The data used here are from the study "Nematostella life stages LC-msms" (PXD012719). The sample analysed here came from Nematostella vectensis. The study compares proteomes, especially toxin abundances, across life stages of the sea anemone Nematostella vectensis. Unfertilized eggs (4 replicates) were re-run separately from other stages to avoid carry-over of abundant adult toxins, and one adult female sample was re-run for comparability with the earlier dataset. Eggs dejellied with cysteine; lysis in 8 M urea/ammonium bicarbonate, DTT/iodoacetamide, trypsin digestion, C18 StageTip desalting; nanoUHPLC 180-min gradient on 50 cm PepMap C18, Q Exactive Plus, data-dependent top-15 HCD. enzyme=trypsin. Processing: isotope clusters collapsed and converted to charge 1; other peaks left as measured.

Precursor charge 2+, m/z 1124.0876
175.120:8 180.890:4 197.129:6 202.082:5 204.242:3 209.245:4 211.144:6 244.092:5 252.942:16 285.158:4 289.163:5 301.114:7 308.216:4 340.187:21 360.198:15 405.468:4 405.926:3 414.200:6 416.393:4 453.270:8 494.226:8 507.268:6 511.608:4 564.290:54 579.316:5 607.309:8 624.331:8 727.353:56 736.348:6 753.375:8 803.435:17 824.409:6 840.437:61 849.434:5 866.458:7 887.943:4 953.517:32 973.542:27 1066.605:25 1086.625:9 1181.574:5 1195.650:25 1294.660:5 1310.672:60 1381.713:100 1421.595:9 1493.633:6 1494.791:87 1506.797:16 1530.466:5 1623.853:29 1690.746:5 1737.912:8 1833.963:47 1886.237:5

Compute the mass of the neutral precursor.
From (m/z − 1.00728) × 2 we get 2246.161 Da.

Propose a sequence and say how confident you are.
1) IGENPLELADELILYGFANR [very high, 99%]

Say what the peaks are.
175.120 (y1) | 211.144 (internal PL) | 244.092 (internal EN) | 289.163 (y2) | 301.114 (internal GEN) | 340.187 (internal PLE) | 360.198 (y3) | 414.200 (b4) | 453.270 (internal PLEL) | 494.226 (b5-NH3) | 507.268 (y4) | 564.290 (y5) | 607.309 (b6-NH3) | 624.331 (b6) | 727.353 (y6) | 736.348 (b7-NH3) | 753.375 (b7) | 840.437 (y7) | 849.434 (b8-NH3) | 866.458 (b8) | 953.517 (y8) | 1066.605 (y9) | 1181.574 (b11) | 1195.650 (y10) | 1294.660 (b12) | 1310.672 (y11) | 1381.713 (y12) | 1494.791 (y13) | 1623.853 (y14) | 1833.963 (y16)